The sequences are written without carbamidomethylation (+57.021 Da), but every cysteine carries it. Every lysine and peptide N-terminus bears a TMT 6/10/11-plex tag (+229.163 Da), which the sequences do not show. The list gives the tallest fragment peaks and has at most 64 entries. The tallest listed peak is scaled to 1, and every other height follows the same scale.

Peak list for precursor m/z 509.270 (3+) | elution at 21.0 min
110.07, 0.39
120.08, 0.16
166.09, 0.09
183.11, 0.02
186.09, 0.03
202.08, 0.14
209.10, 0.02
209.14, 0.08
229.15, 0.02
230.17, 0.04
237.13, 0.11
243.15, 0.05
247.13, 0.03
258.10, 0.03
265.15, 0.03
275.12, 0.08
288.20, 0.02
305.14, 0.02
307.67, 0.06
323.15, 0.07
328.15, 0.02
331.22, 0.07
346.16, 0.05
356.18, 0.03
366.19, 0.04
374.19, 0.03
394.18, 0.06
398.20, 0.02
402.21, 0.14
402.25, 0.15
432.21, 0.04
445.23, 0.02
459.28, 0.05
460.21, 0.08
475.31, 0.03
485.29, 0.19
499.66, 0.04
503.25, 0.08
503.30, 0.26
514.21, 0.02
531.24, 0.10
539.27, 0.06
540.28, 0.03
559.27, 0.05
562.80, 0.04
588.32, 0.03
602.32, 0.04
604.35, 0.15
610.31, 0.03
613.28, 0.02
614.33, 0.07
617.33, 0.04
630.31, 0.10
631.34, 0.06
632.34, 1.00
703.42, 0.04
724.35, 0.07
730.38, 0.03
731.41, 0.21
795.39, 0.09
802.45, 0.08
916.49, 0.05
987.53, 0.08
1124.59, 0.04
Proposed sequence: TATEVANAHHVF [99%]
Modifications: only the fixed ones
Monoisotopic mass: 1524.7888 Da
Neutral mass: 1524.788 Da
Specificity: one end was not made by the enzyme
Fragment ions: 110.07 -> immonium H | 120.08 -> immonium F | 166.09 -> y(1)+ | 186.09 -> internal AN | 209.10 -> internal AH | 209.14 -> internal HV-CO | 230.17 -> intact tag | 237.13 -> internal HV | 247.13 -> internal HH-CO | 265.15 -> y(2)+ | 275.12 -> internal HH | 323.15 -> internal NAH | 331.22 -> b(1)+ | 346.16 -> internal AHH | 374.19 -> internal HHV | 394.18 -> internal ANAH | 398.20 -> y(7)++ | 402.21 -> y(3)+ | 402.25 -> b(2)+ | 445.23 -> internal AHHV | 460.21 -> internal NAHH | 475.31 -> a(3)+ | 485.29 -> b(3)-H2O+ | 503.25 -> y(9)-H2O++ | 503.30 -> b(3)+ | 539.27 -> y(4)+ | 562.80 -> b(9)++ | 604.35 -> a(4)+ | 610.31 -> y(5)+ | 614.33 -> b(4)-H2O+ | 632.34 -> b(4)+ | 703.42 -> a(5)+ | 724.35 -> y(6)+ | 731.41 -> b(5)+ | 795.39 -> y(7)+ | 802.45 -> b(6)+ | 916.49 -> b(7)+ | 987.53 -> b(8)+ | 1124.59 -> b(9)+

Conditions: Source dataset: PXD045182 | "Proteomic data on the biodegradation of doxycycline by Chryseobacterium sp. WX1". Taxon: Chryseobacterium sp. P567. The sample: strain: WX1; material: cells; time: 24 h; medium: doxycycline degradation medium. enzyme=trypsin. Acquired on Orbitrap Exploris 480 with HCD.